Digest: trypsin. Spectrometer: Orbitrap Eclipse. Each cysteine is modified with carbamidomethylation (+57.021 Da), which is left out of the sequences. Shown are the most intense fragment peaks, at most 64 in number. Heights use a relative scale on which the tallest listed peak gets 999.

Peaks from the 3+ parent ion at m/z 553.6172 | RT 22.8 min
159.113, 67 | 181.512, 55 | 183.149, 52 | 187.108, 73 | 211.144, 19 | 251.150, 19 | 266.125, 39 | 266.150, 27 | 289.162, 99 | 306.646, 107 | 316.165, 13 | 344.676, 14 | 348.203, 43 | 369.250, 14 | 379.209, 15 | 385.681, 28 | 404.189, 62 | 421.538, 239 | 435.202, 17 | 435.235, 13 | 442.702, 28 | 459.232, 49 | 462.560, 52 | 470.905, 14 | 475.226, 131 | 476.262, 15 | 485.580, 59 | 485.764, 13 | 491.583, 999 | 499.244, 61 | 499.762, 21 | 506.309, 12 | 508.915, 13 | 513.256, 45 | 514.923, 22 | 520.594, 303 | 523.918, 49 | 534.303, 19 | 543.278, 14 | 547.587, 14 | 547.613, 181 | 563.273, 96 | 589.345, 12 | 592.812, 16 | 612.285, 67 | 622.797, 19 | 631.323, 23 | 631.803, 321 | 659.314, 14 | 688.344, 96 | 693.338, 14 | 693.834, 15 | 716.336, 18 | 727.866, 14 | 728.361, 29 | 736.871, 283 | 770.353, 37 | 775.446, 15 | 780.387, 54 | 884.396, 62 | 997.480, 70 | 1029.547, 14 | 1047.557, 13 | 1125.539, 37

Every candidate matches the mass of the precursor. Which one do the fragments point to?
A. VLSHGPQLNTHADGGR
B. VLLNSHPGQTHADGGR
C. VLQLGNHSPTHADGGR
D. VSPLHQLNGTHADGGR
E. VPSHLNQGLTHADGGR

Pick D, VSPLHQLNGTHADGGR.

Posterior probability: 99%
Assigned peaks: 289.162 -> y3; 404.189 -> y4; 475.226 -> y5; 612.285 -> y6; 306.646 -> y6^2; 770.353 -> y8; 385.681 -> y8^2; 884.396 -> y9; 442.702 -> y9^2; 997.480 -> y10; 499.244 -> y10^2; 1125.539 -> y11; 563.273 -> y11^2; 631.803 -> y12^2; 688.344 -> y13^2; 459.232 -> y13^3; 736.871 -> y14^2; 491.583 -> y14^3; 780.387 -> y15^2; 520.594 -> y15^3; 187.108 -> b2; 534.303 -> b5; 775.446 -> b7; 1047.557 -> b10; 592.812 -> b11^2; 622.797 -> y12-H2O^2; 727.866 -> y14-H2O^2; 728.361 -> y14-NH3^2; 266.150 -> b3-H2O; 1029.547 -> b10-H2O; 159.113 -> a2; 506.309 -> a5; 547.613 -> precursor-H2O^3; 183.149 -> internal PL-CO; 211.144 -> internal PL; 251.150 -> internal LH; 266.125 -> internal HQ; 348.203 -> internal PLH; 379.209 -> internal LHQ; 435.235 -> internal SPLH; 476.262 -> internal PLHQ; 589.345 -> internal PLHQL